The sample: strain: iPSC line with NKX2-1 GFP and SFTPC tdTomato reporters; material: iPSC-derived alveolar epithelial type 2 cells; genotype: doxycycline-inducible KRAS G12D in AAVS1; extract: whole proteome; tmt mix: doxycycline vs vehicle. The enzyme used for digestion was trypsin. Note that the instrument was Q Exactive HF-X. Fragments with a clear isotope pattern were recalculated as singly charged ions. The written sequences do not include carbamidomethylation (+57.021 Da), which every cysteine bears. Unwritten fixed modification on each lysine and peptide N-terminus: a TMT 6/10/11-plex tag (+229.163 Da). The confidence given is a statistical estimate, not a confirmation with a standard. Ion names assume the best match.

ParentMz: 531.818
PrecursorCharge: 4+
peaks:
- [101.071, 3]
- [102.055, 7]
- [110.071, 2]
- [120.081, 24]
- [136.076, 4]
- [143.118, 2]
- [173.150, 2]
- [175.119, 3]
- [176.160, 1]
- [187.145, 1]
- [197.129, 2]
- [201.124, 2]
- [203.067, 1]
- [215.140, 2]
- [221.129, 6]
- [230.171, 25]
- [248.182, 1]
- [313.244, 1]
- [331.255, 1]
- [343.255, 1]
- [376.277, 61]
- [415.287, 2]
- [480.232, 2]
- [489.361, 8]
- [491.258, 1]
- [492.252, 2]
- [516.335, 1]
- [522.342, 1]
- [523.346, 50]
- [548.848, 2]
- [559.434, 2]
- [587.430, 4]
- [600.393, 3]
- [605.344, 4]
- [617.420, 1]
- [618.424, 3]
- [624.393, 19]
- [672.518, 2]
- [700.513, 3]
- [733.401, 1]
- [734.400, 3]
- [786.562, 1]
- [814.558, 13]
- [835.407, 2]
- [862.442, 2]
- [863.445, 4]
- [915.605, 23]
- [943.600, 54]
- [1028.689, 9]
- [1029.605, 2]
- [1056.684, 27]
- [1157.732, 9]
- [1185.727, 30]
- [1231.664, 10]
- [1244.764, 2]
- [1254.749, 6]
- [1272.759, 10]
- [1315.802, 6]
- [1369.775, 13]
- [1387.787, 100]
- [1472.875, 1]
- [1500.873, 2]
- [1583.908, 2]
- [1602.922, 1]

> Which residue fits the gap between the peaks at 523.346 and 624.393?
Observed difference: 101.047. Matching residue: threonine (T). Residue mass: 101.048.

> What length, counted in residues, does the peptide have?
Number of residues: 12.

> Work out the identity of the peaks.
y1 +K (376.277), y2 +F (523.346), y3 +T (624.393), b1 +K (587.430), b2 +L (700.513), b3 +N (814.558), b4 +E (943.600), b5 +L (1056.684), b6 +E (1185.727), b7 +S (1272.759), b8 +D (1387.787), b9 +L (1500.873), b7-H2O (1254.749), b8-H2O (1369.775), b10-H2O (1583.908), a1 (559.434), a2 (672.518), a3 (786.562), a4 (915.605), a5 (1028.689), a6 (1157.732), a7 (1244.764), a9 (1472.875), int(LT-CO) (187.145), int(LT-H2O) (197.129), int(SD) (203.067), int(LT) (215.140), imm(E) (102.055), imm(F) (120.081), whole tag (230.171)

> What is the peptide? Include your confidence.
KLNELESDLTFK 99%